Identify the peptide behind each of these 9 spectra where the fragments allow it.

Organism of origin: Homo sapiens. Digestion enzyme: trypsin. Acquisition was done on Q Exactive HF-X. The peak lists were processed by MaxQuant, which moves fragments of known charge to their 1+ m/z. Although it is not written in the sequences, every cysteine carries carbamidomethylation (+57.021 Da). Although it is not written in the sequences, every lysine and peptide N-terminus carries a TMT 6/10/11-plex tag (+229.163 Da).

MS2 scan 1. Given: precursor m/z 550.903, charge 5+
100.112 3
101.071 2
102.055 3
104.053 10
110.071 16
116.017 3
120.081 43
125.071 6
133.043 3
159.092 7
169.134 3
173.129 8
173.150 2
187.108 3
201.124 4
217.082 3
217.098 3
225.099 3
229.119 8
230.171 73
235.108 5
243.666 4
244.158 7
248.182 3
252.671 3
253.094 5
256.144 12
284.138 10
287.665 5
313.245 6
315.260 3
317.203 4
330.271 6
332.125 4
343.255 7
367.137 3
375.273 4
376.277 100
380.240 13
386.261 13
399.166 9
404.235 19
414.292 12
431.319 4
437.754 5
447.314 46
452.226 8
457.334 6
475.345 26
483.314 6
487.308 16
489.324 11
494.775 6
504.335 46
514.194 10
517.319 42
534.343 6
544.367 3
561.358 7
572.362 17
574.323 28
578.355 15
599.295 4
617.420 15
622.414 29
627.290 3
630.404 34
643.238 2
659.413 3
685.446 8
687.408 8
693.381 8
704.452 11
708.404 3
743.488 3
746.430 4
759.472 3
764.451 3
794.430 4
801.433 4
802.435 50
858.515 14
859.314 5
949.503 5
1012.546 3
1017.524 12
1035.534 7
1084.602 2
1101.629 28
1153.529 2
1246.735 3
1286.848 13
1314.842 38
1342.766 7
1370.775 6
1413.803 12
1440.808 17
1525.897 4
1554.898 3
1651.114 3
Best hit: SSILLDVKPWDDETDMAK
Conf.: firm
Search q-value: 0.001 | Protein match: Elongation factor 1-beta (EEF1B2, P24534) | Residues: 140-157
Matched peaks: imm(E) = 102.06, imm(M) = 104.05, imm(W) = 159.09, intact tag = 230.17, b1 = 317.20, y1 = 376.28, PWD internal = 399.17, b2 = 404.24, y2 = 447.31, a3 = 489.32, PWDD internal = 514.19, b3 = 517.32, DVK internal = 572.36, y3 = 578.36, b4 = 630.40, PWDDE internal = 643.24, LDVK internal = 685.45, y4 = 693.38, b5 = 743.49, y5 = 794.43, b6 = 858.52, y8 = 1153.53, a8 = 1286.85, b8 = 1314.84

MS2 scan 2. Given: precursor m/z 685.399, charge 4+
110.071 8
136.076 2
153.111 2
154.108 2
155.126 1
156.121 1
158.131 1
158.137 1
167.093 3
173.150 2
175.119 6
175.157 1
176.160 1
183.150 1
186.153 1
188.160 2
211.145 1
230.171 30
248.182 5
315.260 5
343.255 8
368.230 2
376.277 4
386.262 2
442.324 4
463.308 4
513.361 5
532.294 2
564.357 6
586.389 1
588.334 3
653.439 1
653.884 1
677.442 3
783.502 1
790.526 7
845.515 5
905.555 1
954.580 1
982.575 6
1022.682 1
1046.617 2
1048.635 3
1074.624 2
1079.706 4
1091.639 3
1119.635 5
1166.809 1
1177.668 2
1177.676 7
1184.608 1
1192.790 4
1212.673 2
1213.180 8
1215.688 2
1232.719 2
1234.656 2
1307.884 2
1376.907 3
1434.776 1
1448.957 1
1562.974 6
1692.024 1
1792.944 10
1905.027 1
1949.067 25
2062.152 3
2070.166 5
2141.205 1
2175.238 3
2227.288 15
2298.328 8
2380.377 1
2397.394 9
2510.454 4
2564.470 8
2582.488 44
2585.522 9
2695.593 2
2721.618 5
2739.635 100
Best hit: EQCKTEEKLDLLTSK
Conf.: good
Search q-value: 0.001 | Protein match: Aftiphilin (AFTPH, Q6ULP2) | Residues: 350-364
Matched peaks: intact tag = 230.17, y1 = 376.28, y2 = 463.31, y3 = 564.36, y4 = 677.44, y5 = 790.53, y6 = 905.56, b6 = 1234.66, b10 = 1949.07, b11 = 2062.15, b12 = 2175.24, y14 = 2380.38

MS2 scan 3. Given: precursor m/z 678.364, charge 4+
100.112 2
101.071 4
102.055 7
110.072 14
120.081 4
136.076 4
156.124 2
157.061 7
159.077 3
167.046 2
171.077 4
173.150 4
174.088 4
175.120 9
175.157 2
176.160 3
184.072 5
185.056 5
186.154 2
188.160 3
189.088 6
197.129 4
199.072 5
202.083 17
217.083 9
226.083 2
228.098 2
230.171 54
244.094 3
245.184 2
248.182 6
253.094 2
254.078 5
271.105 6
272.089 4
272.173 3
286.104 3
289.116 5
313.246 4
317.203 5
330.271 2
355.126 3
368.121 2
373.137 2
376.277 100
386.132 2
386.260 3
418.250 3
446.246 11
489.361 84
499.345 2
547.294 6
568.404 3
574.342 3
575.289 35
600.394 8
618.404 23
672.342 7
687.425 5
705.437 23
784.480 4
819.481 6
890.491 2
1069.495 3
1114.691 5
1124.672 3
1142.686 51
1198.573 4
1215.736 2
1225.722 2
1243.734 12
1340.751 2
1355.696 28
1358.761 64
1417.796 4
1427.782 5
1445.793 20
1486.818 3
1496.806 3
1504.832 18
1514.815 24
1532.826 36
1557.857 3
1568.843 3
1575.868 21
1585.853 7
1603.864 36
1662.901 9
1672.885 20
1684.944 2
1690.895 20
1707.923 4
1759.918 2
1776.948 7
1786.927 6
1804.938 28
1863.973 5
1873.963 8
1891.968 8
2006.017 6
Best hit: SEEPLKTDSSASNSNSELK
Conf.: firm
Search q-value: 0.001 | Protein match: Lysine-specific demethylase 3B (KDM3B, Q7LBC6) | Residues: 1188-1206
Matched peaks: imm(E) = 102.06, SA internal = 159.08, SN-CO internal = 174.09, SN-H2O internal = 184.07, TD-CO internal = 189.09, TD-H2O internal = 199.07, SN internal = 202.08, TD internal = 217.08, intact tag = 230.17, y2^2 = 245.18, SNS-H2O internal = 271.11, SNS internal = 289.12, b1 = 317.20, y1 = 376.28, a2 = 418.25, b2 = 446.25, y2 = 489.36, a3 = 547.29, PLK internal = 568.40, KTD internal = 574.34, b3 = 575.29, y3-H2O = 600.39, y3 = 618.40, b4 = 672.34, y4-H2O = 687.43, y4 = 705.44, PLKTD internal = 784.48, y5 = 819.48, a6 = 1114.69, b6-H2O = 1124.67, b6 = 1142.69, a7 = 1215.74, b7-H2O = 1225.72, b7 = 1243.73, b8-H2O = 1340.75, b8 = 1358.76, a9 = 1417.80, b9-H2O = 1427.78, b9 = 1445.79, a10 = 1504.83, b10-H2O = 1514.82, b10 = 1532.83, a11 = 1575.87, b11-H2O = 1585.85, b11 = 1603.86, a12 = 1662.90, b12-H2O = 1672.89, b12 = 1690.90, a13 = 1776.95, b13-H2O = 1786.93, b13 = 1804.94, a14 = 1863.97, b14-H2O = 1873.96, b14 = 1891.97, b15 = 2006.02

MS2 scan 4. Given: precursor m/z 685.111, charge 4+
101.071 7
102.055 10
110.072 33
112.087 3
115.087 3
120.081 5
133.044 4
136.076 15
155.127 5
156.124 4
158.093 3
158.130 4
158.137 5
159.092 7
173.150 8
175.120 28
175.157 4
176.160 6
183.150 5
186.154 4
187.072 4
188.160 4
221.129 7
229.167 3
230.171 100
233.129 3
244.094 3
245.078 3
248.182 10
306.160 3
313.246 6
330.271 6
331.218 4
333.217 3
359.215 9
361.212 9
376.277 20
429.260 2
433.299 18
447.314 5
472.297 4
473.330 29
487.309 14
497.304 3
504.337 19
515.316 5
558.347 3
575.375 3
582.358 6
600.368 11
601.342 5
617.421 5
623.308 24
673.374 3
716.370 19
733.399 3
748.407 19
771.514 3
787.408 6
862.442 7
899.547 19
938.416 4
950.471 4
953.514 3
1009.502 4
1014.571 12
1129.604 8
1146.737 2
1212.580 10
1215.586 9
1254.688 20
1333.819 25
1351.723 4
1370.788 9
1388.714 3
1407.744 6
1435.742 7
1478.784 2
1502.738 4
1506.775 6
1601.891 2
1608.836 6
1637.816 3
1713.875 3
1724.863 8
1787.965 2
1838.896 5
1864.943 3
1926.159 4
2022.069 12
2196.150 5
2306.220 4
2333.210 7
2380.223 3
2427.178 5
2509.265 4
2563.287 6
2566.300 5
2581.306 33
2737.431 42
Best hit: ELEDAYWKDDDKHVMR
Conf.: firm
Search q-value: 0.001 | Protein match: Coiled-coil domain-containing protein 124 (CCDC124, Q96CT7) | Residues: 33-48
Matched peaks: imm(E) = 102.06, imm(H) = 110.07, imm(R-NH3) = 112.09, imm(Y) = 136.08, y1-NH3 = 158.09, imm(W) = 159.09, y1 = 175.12, intact tag = 230.17, y2 = 306.16, a1 = 331.22, b1 = 359.22, b2 = 472.30, b3 = 601.34, b4 = 716.37, b5 = 787.41, b10^2 = 862.44, y5 = 899.55, b6 = 950.47, y6 = 1014.57, y7 = 1129.60, y9 = 1601.89, b9 = 1608.84, y10 = 1787.97, b11 = 1838.90, y12 = 2022.07, b12 = 2196.15, b13 = 2333.21, prec = 2737.43

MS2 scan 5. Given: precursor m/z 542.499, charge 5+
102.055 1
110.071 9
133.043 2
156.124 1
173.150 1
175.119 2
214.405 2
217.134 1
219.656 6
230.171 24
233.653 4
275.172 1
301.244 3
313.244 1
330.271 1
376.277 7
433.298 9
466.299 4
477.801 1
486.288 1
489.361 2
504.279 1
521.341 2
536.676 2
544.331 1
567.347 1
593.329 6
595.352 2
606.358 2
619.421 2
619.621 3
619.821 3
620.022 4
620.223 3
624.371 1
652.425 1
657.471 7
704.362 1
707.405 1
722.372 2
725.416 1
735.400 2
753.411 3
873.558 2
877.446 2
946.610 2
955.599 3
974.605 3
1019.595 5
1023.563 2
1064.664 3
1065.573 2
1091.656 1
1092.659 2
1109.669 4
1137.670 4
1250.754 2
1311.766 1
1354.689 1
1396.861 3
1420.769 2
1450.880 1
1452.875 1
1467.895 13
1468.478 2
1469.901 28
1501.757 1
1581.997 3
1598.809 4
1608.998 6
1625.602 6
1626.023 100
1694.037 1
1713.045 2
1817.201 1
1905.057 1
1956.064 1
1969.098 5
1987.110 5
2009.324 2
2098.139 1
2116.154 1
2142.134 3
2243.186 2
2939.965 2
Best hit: VHTGEKPFKCDECGK
Conf.: firm
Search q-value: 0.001 | Protein match: Zinc finger protein 664 (ZNF664, Q8N3J9) | Residues: 220-234
Matched peaks: imm(E) = 102.06, imm(H) = 110.07, imm(C(cam)) = 133.04, intact tag = 230.17, b2^2 = 233.65, b3-H2O^2 = 275.17, a1 = 301.24, y1 = 376.28, y2 = 433.30, b2 = 466.30, GEK internal = 544.33, b3 = 567.35, y3 = 593.33, b4-H2O = 606.36, b4 = 624.37, y4-H2O = 704.36, y4 = 722.37, a5 = 725.42, b5-H2O = 735.40, b5 = 753.41, PFKCD internal = 877.45, b6-H2O = 1092.66, y7 = 1354.69, y8 = 1501.76, y9 = 1598.81, b9-H2O = 1694.04, y10 = 1956.06, b11-H2O = 1969.10, b11 = 1987.11, b12-H2O = 2098.14, b12 = 2116.15, y12 = 2142.13, y13 = 2243.19

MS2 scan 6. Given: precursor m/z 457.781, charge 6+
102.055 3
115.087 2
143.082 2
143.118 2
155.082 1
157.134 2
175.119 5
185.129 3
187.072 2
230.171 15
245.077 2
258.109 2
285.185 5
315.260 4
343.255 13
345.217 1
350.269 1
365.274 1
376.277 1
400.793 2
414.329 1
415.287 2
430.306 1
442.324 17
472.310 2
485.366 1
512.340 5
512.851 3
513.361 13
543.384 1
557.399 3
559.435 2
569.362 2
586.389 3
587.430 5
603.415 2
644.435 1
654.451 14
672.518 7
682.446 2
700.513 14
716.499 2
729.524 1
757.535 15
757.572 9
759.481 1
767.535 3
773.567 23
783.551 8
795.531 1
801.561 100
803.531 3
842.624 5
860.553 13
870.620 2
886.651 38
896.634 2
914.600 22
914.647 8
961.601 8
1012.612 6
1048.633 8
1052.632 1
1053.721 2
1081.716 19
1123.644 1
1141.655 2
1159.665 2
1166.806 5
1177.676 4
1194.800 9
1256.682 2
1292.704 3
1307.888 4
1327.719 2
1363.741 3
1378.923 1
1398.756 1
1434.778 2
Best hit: IVAPGKGILAADESTGSIAKR
Conf.: firm
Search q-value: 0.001 | Protein match: Fructose-bisphosphate aldolase A (ALDOA, P04075) | Residues: 23-43
Matched peaks: imm(E) = 102.06, y1 = 175.12, intact tag = 230.17, AAD internal = 258.11, a1 = 315.26, b1 = 343.26, a2 = 414.33, b2 = 442.32, GKG internal = 472.31, a3 = 485.37, PGK internal = 512.34, b6^2 = 512.85, b3 = 513.36, PGKG internal = 569.36, y3-NH3 = 586.39, y3 = 603.42, b9^2 = 654.45, PGKGI internal = 682.45, y4 = 716.50, PGKGIL internal = 795.53, y5 = 803.53, y6 = 860.55, y7 = 961.60, y8 = 1048.63, a7 = 1053.72, b7 = 1081.72, y9-H2O = 1159.67, a8 = 1166.81, y9 = 1177.68, b8 = 1194.80, y10 = 1292.70, b9 = 1307.89, y11 = 1363.74, b10 = 1378.92, y12 = 1434.78

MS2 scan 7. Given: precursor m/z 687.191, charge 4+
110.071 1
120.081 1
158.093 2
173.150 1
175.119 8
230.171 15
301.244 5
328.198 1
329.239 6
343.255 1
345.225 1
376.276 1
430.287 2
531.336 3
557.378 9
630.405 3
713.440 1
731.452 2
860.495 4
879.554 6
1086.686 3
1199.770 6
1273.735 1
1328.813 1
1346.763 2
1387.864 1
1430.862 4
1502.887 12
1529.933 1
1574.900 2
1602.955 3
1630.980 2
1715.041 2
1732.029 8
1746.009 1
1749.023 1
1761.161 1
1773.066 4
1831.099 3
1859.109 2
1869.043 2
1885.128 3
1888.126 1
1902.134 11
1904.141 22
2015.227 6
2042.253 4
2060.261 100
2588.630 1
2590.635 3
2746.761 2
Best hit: LLMLGLDNAGKTTILKK
Conf.: tentative
Matched peaks: intact tag = 230.17, b1 = 343.26, y1 = 376.28, y10 = 1761.16

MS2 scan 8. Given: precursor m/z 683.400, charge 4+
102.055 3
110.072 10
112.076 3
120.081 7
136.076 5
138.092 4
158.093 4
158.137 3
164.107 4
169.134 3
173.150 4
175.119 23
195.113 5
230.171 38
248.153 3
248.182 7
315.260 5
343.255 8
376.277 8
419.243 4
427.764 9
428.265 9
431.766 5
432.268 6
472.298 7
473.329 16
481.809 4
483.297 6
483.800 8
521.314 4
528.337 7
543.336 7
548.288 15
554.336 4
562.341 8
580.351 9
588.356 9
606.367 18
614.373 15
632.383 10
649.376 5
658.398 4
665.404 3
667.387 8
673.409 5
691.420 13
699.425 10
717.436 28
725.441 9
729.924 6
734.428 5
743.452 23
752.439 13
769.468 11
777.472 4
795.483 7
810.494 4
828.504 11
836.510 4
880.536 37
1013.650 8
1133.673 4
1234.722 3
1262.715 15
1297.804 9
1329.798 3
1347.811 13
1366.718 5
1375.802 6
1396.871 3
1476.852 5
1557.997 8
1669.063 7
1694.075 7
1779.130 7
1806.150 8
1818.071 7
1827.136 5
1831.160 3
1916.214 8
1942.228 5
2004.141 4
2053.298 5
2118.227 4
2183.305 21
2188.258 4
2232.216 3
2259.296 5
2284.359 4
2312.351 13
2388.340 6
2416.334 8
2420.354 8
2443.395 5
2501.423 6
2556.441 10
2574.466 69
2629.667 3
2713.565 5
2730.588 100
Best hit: LEAALGEAKKQLQDEMLR
Conf.: firm
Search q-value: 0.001 | Protein match: Prelamin-A/C (LMNA, P02545) | Residues: 172-189
Matched peaks: imm(E) = 102.06, y1-NH3 = 158.09, y1 = 175.12, intact tag = 230.17, a1 = 315.26, b1 = 343.26, y3 = 419.24, b2 = 472.30, b3 = 543.34, y4 = 548.29, b4 = 614.37, y11 = 1818.07, b11 = 1827.14, y13 = 2004.14, b14 = 2183.31, y15 = 2188.26, y16 = 2259.30, a15 = 2284.36, b15 = 2312.35, y17 = 2388.34, b16 = 2443.40, prec = 2730.59

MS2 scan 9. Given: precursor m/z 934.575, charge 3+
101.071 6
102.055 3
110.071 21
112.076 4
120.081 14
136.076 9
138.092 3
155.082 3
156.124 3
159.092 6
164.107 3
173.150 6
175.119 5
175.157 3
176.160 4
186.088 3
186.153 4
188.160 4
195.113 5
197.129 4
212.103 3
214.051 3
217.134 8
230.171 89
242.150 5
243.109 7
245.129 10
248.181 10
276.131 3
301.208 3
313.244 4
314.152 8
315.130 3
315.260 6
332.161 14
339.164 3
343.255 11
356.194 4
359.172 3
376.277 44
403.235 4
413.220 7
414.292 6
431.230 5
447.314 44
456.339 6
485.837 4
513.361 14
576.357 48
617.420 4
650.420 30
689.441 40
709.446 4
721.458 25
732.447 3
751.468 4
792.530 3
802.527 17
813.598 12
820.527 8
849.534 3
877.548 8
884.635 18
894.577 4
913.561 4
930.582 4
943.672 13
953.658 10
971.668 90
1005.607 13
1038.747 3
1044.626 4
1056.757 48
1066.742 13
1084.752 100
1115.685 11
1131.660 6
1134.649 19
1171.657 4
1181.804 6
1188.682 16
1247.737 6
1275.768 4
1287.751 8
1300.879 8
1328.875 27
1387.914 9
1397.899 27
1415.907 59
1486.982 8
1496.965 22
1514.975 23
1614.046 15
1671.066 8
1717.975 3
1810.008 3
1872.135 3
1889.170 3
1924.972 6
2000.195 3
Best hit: LLKASIPFSVVGSNQLIEAK
Conf.: firm
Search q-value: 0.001 | Protein match: Septin-2 (SEPTIN2, Q15019) | Residues: 230-249
Matched peaks: imm(Q) = 101.07, imm(E) = 102.06, imm(F) = 120.08, PF-CO internal = 217.13, intact tag = 230.17, QL internal = 242.15, NQ internal = 243.11, PF internal = 245.13, PFS-H2O internal = 314.15, a1 = 315.26, PFS internal = 332.16, b1 = 343.26, NQL internal = 356.19, y1 = 376.28, PFSV internal = 431.23, y2 = 447.31, b2 = 456.34, y3 = 576.36, y4 = 689.44, y5 = 802.53, b3 = 813.60, b4 = 884.64, y6-NH3 = 913.56, y6 = 930.58, a5 = 943.67, b5-H2O = 953.66, b5 = 971.67, y7 = 1044.63, a6 = 1056.76, b6-H2O = 1066.74, b6 = 1084.75, y8 = 1131.66, y9-NH3 = 1171.66, b7 = 1181.80, y9 = 1188.68, y10 = 1287.75, a8 = 1300.88, b8 = 1328.88, a9 = 1387.91, b9-H2O = 1397.90, b9 = 1415.91, a10 = 1486.98, b10-H2O = 1496.97, b10 = 1514.98, b11 = 1614.05, b12 = 1671.07, y14 = 1717.98, b14 = 1872.14, b15 = 2000.20